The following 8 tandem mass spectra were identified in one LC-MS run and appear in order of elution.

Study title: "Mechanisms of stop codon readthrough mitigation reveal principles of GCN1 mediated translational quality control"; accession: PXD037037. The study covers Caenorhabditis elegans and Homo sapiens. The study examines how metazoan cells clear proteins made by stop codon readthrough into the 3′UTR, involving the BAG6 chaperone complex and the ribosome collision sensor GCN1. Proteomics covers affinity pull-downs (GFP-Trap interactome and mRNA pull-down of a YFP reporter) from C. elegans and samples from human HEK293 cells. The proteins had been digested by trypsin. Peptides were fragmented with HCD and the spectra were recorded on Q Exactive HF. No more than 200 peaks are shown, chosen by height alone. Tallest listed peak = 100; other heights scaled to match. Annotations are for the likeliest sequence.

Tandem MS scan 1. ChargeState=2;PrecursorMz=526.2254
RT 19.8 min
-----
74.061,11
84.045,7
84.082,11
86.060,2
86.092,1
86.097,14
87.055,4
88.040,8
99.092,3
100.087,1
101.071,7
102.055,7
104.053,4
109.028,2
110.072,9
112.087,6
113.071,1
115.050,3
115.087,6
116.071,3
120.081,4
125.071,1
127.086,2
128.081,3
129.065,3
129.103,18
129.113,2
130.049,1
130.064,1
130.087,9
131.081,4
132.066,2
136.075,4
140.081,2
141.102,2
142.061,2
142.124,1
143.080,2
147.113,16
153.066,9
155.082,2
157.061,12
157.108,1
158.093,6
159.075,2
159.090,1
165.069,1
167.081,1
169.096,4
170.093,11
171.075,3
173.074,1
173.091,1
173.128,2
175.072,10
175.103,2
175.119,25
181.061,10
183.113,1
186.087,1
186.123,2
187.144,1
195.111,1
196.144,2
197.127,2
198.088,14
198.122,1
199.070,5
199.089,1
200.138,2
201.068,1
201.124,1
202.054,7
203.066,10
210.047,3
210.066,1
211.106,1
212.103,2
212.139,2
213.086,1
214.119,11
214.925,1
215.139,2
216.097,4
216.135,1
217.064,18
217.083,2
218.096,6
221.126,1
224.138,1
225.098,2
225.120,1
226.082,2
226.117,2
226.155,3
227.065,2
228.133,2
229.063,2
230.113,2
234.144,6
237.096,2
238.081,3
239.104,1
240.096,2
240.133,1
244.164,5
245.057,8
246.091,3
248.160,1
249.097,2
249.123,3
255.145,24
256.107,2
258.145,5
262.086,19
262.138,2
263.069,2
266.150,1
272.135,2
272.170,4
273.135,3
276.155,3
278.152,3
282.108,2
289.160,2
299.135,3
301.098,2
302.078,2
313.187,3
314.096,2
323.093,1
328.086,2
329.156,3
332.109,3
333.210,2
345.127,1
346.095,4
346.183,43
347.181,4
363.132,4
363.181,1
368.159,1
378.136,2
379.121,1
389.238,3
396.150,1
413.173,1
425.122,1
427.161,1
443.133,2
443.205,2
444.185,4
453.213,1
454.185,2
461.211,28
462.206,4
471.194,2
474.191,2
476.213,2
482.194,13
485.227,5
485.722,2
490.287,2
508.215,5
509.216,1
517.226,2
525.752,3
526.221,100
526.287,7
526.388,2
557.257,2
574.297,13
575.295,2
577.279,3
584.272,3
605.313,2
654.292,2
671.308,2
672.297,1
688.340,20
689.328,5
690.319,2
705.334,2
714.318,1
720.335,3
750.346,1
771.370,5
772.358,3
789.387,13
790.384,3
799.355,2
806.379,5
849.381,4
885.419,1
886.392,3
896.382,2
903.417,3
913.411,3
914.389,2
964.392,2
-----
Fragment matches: y1 +K at 147.113, y2 +E at 276.155, y3 +L at 389.238, y4 +T at 490.287, y5 +D at 605.313, y6 +D at 720.335, y7 +E at 849.381, b2 +SD at 203.066, b3 +E at 332.109, y1-H2O at 129.103, y1-NH3 at 130.087, y2-H2O at 258.145, y8-NH3²⁺ at 474.191, b3-H2O at 314.096, a2 at 175.072, precursor²⁺ at 526.221, Imm-T at 74.061, Imm-E-H2O at 84.045, Imm-K-NH3 at 84.082, Imm-L/I at 86.097, Imm-D at 88.040, Imm-E at 102.055
Top hit: SDEDDTLEK 90%
Mass error: +0.9 ppm

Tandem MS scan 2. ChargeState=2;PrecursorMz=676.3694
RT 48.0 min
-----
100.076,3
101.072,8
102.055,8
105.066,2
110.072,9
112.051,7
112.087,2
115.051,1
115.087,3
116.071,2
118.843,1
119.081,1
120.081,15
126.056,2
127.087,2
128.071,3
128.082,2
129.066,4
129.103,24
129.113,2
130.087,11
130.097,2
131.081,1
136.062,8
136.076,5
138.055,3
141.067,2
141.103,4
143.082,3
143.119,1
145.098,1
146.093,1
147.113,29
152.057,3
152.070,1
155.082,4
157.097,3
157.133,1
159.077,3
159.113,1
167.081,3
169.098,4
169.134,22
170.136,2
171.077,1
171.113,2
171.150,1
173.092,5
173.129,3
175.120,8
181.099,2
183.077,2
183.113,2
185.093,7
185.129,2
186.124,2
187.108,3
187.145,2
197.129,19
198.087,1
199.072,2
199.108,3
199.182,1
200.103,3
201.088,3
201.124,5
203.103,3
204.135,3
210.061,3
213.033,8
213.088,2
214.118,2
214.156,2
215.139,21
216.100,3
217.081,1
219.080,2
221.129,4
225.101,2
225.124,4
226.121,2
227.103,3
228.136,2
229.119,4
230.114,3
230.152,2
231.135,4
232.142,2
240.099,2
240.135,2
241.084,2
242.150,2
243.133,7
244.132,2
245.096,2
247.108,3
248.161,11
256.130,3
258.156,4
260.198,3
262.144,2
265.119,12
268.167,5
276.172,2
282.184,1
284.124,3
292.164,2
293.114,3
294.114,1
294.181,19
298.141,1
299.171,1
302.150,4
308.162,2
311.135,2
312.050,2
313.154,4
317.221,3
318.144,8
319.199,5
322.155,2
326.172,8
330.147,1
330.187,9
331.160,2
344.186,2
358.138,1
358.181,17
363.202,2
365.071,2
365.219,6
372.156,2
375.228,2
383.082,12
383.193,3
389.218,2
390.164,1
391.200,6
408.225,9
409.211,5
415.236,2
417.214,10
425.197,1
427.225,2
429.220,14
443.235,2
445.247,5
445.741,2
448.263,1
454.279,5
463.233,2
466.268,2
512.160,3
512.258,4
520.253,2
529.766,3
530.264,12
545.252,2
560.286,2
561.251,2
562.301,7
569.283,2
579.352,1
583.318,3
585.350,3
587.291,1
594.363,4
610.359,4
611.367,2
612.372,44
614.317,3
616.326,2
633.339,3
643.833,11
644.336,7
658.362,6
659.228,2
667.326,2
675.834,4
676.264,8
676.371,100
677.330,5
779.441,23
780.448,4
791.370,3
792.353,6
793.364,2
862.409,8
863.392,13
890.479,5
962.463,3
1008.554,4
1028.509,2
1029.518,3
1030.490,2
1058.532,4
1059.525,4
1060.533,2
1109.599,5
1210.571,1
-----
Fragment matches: y1 +K at 147.113, y2 +L at 260.198, y3 +G at 317.221, y4 +H at 454.279, y5 +E at 583.318, y7 +PV at 779.441, y9 +TQ at 1008.554, y10 +T at 1109.599, b2 +EI at 243.133, b3 +T at 344.186, y1-H2O at 129.103, y1-NH3 at 130.087, y8-NH3 at 890.479, y8-H2O²⁺ at 445.247, y8-NH3²⁺ at 445.741, b2-H2O at 225.124, b3-H2O at 326.172, b4-H2O at 427.225, a1 at 102.055, a2 at 215.139, precursor²⁺ at 676.371, int(TTQ-H2O) at 313.154, int(TTQ) at 331.160, int(PVEH) at 463.233, int(PVEHG) at 520.253, int(PVEHGL) at 633.339, Imm-Q at 101.072, Imm-H at 110.072, y7+i at 780.448
Top hit: EITTQPVEHGLK 99%
Mass error: +7.3 ppm; Protein: Argonaute protein wago-4 (wago-4, O62275)

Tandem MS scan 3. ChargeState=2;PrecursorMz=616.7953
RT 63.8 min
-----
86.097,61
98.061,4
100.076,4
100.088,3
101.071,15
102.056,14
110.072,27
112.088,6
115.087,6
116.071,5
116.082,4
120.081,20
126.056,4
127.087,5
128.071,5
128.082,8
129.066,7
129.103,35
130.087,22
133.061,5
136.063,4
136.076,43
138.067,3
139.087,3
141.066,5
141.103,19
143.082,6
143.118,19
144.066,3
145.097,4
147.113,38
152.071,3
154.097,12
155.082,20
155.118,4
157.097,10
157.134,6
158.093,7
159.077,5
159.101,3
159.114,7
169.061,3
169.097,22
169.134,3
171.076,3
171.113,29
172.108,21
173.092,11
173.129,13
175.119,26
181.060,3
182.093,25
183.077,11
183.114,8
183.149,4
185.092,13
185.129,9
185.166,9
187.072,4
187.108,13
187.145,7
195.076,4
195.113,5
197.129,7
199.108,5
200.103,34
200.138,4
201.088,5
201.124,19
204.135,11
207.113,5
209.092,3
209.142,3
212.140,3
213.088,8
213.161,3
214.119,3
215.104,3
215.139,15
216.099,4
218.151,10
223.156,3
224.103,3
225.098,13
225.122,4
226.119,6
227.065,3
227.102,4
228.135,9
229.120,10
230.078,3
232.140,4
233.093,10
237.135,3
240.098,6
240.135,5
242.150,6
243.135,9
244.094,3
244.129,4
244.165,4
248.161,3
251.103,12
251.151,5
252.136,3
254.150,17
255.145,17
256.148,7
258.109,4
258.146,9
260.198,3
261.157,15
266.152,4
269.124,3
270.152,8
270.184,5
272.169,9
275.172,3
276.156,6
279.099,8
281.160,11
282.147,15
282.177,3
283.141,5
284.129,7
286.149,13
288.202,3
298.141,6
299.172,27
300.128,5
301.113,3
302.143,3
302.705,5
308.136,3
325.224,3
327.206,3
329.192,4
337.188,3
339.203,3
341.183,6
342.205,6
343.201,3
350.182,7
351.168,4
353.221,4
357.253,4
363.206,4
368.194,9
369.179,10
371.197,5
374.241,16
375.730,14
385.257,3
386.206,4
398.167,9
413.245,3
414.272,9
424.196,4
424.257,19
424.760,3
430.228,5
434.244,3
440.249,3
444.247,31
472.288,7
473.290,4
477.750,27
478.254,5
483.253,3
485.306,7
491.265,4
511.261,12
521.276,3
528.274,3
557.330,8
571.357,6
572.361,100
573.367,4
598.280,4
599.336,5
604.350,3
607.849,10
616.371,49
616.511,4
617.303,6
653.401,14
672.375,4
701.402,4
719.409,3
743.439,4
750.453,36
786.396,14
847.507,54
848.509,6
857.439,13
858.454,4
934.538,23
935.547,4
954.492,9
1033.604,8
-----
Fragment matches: y1 +K at 147.113, y2 +E at 276.156, y4 +PA at 444.247, y5 +L at 557.330, y7 +ND at 786.396, y8 +A at 857.439, y9 +P at 954.492, y9²⁺ at 477.750, b2 +YD at 279.099, y1-H2O at 129.103, y1-NH3 at 130.087, y2-H2O at 258.146, a2 at 251.103, int(PAN) at 283.141, int(PAE) at 298.141, int(AND) at 301.113, int(DPAN) at 398.167, Imm-L/I at 86.097, Imm-E at 102.056, Imm-Y at 136.076, y9²⁺+i at 478.254
Top hit: YDPANDLPAEK 99%
Mass error: +3.2 ppm; Protein: CRAL-TRIO domain-containing protein (ctg-2, Q22467)
Likely co-fragmented peptide: QAVSPPPAAGPIK (2+), giving b2 at 200.103, y2 at 260.198, b3 at 299.172, y3 at 357.253, b4 at 386.206, y4 at 414.272, y5 at 485.306, y7 at 653.401, y8 at 750.453, y9 at 847.507, y10 at 934.538, y11 at 1033.604

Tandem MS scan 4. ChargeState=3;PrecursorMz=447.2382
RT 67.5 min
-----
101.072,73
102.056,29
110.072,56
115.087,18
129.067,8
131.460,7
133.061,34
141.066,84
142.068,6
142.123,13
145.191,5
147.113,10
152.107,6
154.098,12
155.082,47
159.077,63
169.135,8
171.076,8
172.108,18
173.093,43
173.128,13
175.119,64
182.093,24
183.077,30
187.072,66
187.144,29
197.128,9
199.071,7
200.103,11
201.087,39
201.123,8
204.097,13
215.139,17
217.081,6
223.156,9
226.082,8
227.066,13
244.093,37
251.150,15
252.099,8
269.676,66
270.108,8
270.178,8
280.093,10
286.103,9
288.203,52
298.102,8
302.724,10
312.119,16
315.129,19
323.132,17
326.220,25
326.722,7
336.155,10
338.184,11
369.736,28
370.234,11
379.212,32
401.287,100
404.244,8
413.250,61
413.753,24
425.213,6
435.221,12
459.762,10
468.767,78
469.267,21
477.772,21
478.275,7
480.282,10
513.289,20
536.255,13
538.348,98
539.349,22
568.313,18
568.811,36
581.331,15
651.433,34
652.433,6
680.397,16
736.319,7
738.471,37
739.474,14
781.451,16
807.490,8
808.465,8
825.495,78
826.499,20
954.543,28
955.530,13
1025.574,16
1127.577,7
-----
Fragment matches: y1 +R at 175.119, y2 +I at 288.203, y3 +L at 401.287, y4 +H at 538.348, y4²⁺ at 269.676, y5 +L at 651.433, y5²⁺ at 326.220, y6 +S at 738.471, y6²⁺ at 369.736, y7 +S at 825.495, y7²⁺ at 413.250, y8 +E at 954.543, y8²⁺ at 477.772, y9 +A at 1025.574, y9²⁺ at 513.289, b2 +AD at 187.072, b3 +Q at 315.129, y7-H2O at 807.490, y7-NH3 at 808.465, y7-H2O²⁺ at 404.244, y8-H2O²⁺ at 468.767, y10-H2O²⁺ at 568.313, y10-NH3²⁺ at 568.811, b3-NH3 at 298.102, a2 at 159.077, int(QA-CO) at 172.108, int(AE-CO) at 173.093, int(SL-CO) at 173.128, int(AE-H2O) at 183.077, int(ES-H2O) at 199.071, int(QA) at 200.103, int(AE) at 201.087, int(SL) at 201.123, int(ES) at 217.081, int(LH-CO) at 223.156, int(DQ) at 244.093, int(LH) at 251.150, int(SLH) at 338.184, int(SSLH) at 425.213, Imm-Q at 101.072, Imm-E at 102.056, Imm-H at 110.072, y4²⁺+i at 270.178, y5²⁺+i at 326.722, y6²⁺+i at 370.234, y7²⁺+i at 413.753, y8-H2O²⁺+i at 469.267, y8²⁺+i at 478.275, y4+i at 539.349, y5+i at 652.433, y6+i at 739.474, y7+i at 826.499
Top hit: ADQAESSLHLIR 99%
Mass error: +2.7 ppm; Protein: Paramyosin (unc-15, P10567)

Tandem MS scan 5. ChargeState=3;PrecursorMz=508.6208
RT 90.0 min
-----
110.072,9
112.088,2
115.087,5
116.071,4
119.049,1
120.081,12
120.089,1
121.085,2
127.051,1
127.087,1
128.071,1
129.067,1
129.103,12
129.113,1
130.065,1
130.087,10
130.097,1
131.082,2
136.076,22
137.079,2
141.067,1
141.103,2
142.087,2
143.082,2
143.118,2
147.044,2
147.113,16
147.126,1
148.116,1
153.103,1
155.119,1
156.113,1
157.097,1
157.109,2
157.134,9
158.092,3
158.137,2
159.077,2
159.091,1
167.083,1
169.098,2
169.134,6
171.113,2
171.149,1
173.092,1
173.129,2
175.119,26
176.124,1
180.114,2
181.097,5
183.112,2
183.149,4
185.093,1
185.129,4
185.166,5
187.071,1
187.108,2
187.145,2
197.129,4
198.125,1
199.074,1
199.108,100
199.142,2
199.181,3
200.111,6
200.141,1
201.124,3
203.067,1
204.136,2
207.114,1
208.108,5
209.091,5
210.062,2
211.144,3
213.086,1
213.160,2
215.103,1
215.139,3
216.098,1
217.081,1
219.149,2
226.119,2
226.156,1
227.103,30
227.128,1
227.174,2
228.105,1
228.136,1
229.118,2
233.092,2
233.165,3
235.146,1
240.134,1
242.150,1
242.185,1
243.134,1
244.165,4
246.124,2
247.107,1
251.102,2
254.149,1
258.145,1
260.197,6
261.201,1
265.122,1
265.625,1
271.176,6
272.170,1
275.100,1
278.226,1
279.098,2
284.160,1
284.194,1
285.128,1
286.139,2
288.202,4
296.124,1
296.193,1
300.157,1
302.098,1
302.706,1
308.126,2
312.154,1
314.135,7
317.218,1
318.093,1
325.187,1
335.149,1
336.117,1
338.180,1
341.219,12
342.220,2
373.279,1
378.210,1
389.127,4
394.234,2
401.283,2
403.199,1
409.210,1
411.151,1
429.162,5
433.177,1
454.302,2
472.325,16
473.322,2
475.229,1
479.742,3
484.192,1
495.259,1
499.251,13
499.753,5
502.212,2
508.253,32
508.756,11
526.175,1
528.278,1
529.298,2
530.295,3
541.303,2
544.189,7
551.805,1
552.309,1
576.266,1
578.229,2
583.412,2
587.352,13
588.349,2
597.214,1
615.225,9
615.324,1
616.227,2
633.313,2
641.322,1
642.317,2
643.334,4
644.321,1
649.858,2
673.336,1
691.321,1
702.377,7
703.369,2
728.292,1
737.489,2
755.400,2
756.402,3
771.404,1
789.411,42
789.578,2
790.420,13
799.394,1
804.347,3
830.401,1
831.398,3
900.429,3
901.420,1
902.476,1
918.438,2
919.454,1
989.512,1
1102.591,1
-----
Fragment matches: y1 +K at 147.113, y2 +L at 260.197, y6²⁺ at 394.234, y7 +D at 902.476, y8 +S at 989.512, y8²⁺ at 495.259, y9 +L at 1102.591, y9²⁺ at 551.805, y11²⁺ +PV at 649.858, b2 +QP at 226.119, y1-H2O at 129.103, y1-NH3 at 130.087, y2-H2O at 242.185, b2-H2O at 208.108, b2-NH3 at 209.091, a2 at 198.125, Imm-R at 129.113, y1+i at 148.116, y2+i at 261.201, y9²⁺+i at 552.309
Top hit: QPPVLSDERIELK 90%
Mass error: +3.3 ppm; Protein: Nuclear anchorage protein 1 (anc-1, Q9N4M4)

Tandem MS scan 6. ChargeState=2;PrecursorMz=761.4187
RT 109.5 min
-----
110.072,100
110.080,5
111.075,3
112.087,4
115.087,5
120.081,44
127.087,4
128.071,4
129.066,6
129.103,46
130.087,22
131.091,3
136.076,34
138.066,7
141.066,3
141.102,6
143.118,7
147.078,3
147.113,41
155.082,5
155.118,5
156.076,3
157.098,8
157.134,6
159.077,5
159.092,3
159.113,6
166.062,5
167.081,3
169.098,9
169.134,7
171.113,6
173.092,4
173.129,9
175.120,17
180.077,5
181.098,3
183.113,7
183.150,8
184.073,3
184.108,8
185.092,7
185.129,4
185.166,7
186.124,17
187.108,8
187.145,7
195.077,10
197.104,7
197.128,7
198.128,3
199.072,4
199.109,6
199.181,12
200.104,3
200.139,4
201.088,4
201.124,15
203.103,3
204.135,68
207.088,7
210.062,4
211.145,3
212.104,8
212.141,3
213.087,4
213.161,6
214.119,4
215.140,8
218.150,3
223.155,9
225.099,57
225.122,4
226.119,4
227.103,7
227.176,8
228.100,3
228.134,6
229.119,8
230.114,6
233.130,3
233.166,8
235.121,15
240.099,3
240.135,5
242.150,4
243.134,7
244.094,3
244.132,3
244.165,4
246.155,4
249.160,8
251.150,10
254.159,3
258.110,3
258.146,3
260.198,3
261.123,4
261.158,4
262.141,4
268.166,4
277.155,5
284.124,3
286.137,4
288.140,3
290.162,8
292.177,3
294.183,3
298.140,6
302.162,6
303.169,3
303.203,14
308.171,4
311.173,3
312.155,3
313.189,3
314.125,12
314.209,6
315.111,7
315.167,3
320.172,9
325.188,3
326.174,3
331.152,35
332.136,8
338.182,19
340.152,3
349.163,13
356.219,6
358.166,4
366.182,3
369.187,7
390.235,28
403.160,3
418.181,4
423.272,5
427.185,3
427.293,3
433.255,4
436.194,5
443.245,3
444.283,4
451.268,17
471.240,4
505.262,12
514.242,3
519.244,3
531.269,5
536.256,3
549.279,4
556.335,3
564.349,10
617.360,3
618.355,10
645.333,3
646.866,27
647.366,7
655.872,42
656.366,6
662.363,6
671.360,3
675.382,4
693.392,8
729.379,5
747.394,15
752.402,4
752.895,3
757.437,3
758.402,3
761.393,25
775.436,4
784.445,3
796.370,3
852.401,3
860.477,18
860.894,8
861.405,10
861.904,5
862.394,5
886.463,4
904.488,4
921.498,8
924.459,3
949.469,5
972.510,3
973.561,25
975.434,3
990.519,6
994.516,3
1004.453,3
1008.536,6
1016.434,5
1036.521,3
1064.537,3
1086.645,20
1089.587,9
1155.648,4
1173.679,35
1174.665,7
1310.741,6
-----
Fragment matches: y1 +K at 147.113, y2 +G at 204.135, y3 +V at 303.203, y4 +S at 390.235, y5 +D at 505.262, y6 +L at 618.355, y7 +E at 747.394, y8 +I at 860.477, y9 +I at 973.561, y10 +I at 1086.645, y11 +S at 1173.679, y12 +H at 1310.741, y12²⁺ at 655.872, b2 +NP at 212.104, b3 +H at 349.163, b4 +S at 436.194, b5 +I at 549.279, b6 +I at 662.363, b8 +IE at 904.488, y1-H2O at 129.103, y1-NH3 at 130.087, y2-H2O at 186.124, y2-NH3 at 187.108, y7-H2O at 729.379, y12-H2O²⁺ at 646.866, b2-NH3 at 195.077, b3-H2O at 331.152, b3-NH3 at 332.136, b4-H2O at 418.181, b5-H2O at 531.269, b6-NH3 at 645.333, b7-H2O at 757.437, a2 at 184.108, int(VG) at 157.098, int(SI-CO) at 173.129, int(SI-H2O) at 183.113, int(HS-CO) at 197.104, int(II-CO) at 199.181, int(SI) at 201.124, int(HS-H2O) at 207.088, int(IE-CO) at 215.140, int(HS) at 225.099, int(IE-H2O) at 225.122, int(SVG-H2O) at 226.119, int(II) at 227.176, int(LD) at 229.119, int(PH) at 235.121, int(IE) at 243.134, int(SVG) at 244.132, int(SII) at 314.209, int(HSI-H2O) at 320.172, int(HSI) at 338.182, int(IIE) at 356.219, int(SIII) at 427.293, int(HSII) at 451.268, Imm-H at 110.072, Imm-H+i at 111.075, y1-NH3+i at 131.091, y12-H2O²⁺+i at 647.366
Top hit: NPHSIIIELDSVGK 99%
Mass error: +2.0 ppm; Protein: Strictosidine synthase conserved region domain-containing protein (CELE_F57C2.5, O62265)

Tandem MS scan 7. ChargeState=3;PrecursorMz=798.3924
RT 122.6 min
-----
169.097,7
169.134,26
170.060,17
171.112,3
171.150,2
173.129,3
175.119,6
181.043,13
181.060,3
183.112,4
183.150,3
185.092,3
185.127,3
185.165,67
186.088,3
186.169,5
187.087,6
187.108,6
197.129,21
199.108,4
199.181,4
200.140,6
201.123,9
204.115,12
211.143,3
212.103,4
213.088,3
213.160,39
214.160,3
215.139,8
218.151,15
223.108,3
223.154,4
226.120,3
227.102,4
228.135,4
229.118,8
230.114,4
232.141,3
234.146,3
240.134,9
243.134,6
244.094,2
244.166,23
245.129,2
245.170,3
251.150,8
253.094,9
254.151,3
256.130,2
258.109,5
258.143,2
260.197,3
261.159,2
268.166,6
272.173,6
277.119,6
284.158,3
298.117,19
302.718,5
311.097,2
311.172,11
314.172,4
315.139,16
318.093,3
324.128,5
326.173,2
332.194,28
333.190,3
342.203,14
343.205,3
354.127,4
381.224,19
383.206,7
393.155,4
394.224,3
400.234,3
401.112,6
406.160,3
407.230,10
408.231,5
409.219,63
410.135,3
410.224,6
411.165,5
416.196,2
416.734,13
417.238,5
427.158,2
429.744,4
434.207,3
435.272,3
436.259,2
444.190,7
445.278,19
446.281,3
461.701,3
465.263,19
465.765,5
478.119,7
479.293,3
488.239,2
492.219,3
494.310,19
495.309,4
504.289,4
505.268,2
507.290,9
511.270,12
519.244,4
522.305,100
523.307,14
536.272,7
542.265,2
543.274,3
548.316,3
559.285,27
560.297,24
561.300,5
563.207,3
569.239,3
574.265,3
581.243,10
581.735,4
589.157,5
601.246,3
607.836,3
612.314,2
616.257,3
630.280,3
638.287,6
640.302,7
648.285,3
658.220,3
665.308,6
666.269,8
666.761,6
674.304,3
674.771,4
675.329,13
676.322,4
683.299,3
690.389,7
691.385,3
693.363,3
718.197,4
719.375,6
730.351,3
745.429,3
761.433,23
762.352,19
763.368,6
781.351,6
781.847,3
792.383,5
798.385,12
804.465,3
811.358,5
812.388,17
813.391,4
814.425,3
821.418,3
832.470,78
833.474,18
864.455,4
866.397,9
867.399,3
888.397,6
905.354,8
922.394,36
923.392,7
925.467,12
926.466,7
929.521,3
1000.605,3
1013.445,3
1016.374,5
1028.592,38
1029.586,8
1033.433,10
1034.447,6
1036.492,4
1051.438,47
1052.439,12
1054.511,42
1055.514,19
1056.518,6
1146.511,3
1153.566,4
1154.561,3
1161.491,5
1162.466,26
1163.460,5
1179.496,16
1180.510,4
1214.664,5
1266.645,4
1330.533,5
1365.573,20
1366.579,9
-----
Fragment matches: y2 +AK at 218.151, y3 +N at 332.194, y4 +I at 445.278, y5 +D at 560.297, y6 +D at 675.329, y8 +C[+57.0215]S at 922.394, y8²⁺ at 461.701, y9 +E at 1051.438, y10 +Q at 1179.496, y11 +W at 1365.573, y11²⁺ at 683.299, y13²⁺ +PV at 781.351, y21²⁺ at 1153.566, b4 at 409.219, b5 +I at 522.305, b7 +PA at 690.389, b8 +A at 761.433, b8²⁺ at 381.224, b9 +A at 832.470, b9²⁺ at 416.734, b10 +P at 929.521, b10²⁺ at 465.263, b11 +V at 1028.592, b12 +W at 1214.664, b12²⁺ at 607.836, y2-H2O at 200.140, y2-NH3 at 201.123, y5-NH3 at 543.274, y9-H2O at 1033.433, y10-H2O at 1161.491, y10-NH3 at 1162.466, y10-H2O²⁺ at 581.243, y10-NH3²⁺ at 581.735, y11-NH3²⁺ at 674.771, b3-H2O at 254.151, b5-H2O at 504.289, a3 at 244.166, a5 at 494.310, precursor-H2O³⁺ at 792.383, precursor³⁺ at 798.385, int(PA) at 169.097, int(PV-CO) at 169.134, int(IP-CO) at 183.150, int(AL) at 185.127, int(NA) at 186.088, int(PV) at 197.129, int(IP) at 211.143, int(LH-CO) at 223.154, int(IN) at 228.135, int(DI) at 229.118, int(QE-CO) at 230.114, int(PAA) at 240.134, int(LH) at 251.150, int(QE) at 258.109, int(APV) at 268.166, int(PAAA) at 311.172, int(SDD) at 318.093, int(PVW) at 383.206, int(ALHI) at 435.272, int(WQE) at 444.190, int(PAAAPV) at 507.290, int(PVWQ) at 511.270, a3+i at 245.170, b4+i at 410.224, b9²⁺+i at 417.238, y4+i at 446.281, b10²⁺+i at 465.765, a5+i at 495.309, b5+i at 523.307, y5+i at 561.300, y13²⁺+i at 781.847, b9+i at 833.474, y8+i at 923.392, b11+i at 1029.586, y9+i at 1052.439, y10-NH3+i at 1163.460, y10+i at 1180.510, y11+i at 1366.579
Top hit: SALHIPAAAPVWQEC[+57.0215]SDDINAK 99%
Mass error: +3.0 ppm; Protein: Carboxypeptidase (ctsa-2, Q94269)

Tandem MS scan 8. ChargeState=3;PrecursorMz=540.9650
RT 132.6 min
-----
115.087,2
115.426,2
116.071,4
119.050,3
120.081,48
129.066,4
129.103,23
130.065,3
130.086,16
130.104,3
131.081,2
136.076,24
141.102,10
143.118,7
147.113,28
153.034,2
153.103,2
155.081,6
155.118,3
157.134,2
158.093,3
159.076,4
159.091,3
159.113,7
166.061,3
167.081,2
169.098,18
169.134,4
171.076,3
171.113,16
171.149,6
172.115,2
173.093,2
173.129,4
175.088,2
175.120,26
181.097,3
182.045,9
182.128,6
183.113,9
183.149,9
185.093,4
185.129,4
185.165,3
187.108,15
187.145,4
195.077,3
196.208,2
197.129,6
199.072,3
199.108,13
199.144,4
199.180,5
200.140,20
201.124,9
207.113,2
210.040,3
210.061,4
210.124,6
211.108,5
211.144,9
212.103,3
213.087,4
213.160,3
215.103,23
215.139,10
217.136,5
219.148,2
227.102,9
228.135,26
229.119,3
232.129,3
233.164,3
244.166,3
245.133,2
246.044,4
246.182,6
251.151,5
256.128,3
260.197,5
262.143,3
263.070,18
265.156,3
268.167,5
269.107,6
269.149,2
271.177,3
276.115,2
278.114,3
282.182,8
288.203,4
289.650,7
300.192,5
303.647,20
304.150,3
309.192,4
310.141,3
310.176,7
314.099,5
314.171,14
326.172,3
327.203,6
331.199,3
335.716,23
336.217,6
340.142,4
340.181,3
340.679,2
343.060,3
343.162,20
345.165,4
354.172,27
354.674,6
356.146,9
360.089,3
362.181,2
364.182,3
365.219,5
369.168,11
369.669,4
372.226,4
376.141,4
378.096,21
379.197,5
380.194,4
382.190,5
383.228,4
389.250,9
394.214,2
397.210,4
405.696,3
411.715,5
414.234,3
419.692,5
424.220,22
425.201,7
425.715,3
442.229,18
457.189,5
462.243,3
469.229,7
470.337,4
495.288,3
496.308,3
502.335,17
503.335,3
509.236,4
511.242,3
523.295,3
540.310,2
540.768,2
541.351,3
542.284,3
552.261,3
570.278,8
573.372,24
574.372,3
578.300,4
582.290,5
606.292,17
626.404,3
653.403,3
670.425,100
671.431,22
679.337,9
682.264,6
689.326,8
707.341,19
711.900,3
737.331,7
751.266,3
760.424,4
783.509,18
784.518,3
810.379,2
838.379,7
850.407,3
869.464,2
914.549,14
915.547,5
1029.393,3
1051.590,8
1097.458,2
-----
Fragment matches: y1 +R at 175.120, y2 +L at 288.203, y3 +T at 389.250, y4 +I at 502.335, y5 +A at 573.372, y6 +P at 670.425, y6²⁺ at 335.716, y7 +L at 783.509, y8 +M at 914.549, y13²⁺ at 760.424, b2 +TP at 199.108, b4 +EE at 457.189, b5 +L at 570.278, b6 +H at 707.341, b6²⁺ at 354.172, b7 +M at 838.379, b7²⁺ at 419.692, y1-NH3 at 158.093, y2-NH3 at 271.177, y3-NH3 at 372.226, y6-NH3 at 653.403, y6-NH3²⁺ at 327.203, b2-H2O at 181.097, b3-H2O at 310.141, b6-H2O at 689.326, b6-H2O²⁺ at 345.165, a2 at 171.113, a5 at 542.284, a6 at 679.337, a7 at 810.379, int(LPA) at 282.182, int(PEE) at 356.146, int(ELH-H2O) at 362.181, int(ELH) at 380.194, int(LHM) at 382.190, int(PAIT) at 383.228, int(PEEL) at 469.229, int(EELH) at 509.236, int(PEELH) at 606.292, int(PEELHM) at 737.331, a2+i at 172.115, y6²⁺+i at 336.217, b6²⁺+i at 354.674, y4+i at 503.335, y5+i at 574.372, y6+i at 671.431, y7+i at 784.518, y8+i at 915.547
Top hit: TPEELHMLPAITLR 99%
Mass error: +1.6 ppm; Protein: Transmembrane protein (tag-280, Q9U3J2)